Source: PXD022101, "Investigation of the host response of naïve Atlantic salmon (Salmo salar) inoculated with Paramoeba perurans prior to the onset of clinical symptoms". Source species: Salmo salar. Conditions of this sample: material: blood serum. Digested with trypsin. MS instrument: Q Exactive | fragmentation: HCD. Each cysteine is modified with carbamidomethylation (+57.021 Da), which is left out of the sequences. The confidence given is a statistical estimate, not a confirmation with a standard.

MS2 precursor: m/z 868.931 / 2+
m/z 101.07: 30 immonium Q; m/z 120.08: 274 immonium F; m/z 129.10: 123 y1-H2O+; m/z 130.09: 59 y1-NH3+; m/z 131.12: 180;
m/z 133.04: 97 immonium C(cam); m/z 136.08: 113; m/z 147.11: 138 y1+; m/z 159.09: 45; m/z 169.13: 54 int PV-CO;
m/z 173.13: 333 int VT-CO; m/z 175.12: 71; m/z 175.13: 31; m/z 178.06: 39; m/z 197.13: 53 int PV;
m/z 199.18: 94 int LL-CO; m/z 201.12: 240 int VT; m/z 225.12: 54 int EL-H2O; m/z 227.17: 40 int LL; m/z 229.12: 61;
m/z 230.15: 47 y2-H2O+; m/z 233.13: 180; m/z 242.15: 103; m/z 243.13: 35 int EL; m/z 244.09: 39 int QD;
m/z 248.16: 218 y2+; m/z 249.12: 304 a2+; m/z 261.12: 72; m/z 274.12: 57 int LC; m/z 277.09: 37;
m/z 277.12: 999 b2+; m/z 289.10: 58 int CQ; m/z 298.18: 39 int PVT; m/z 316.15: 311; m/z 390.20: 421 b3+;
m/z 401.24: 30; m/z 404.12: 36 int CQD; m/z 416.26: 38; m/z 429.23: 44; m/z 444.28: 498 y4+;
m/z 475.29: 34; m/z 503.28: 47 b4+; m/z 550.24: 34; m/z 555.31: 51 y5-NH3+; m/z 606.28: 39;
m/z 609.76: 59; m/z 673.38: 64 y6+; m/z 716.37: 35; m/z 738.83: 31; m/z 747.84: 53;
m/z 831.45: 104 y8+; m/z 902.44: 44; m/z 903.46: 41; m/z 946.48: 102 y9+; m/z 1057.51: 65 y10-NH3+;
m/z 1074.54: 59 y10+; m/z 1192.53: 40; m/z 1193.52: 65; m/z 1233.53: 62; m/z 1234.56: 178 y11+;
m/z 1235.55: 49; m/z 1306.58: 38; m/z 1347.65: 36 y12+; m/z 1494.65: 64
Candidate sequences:
1) FELLCQDGTTQPVTK | 99%
Mods: only the fixed ones | Molecular formula: C75H121N19O26S | Calculated mass: 1735.8451 Da | Matched intensity: 71% | Bond coverage: 10 of 14 | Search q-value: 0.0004 | Neutral mass: 1735.847 Da | Termini: one end was not made by the enzyme | Order not fixed by the main ion series: F1-E2, G8-T9, T10-Q11, P12-V13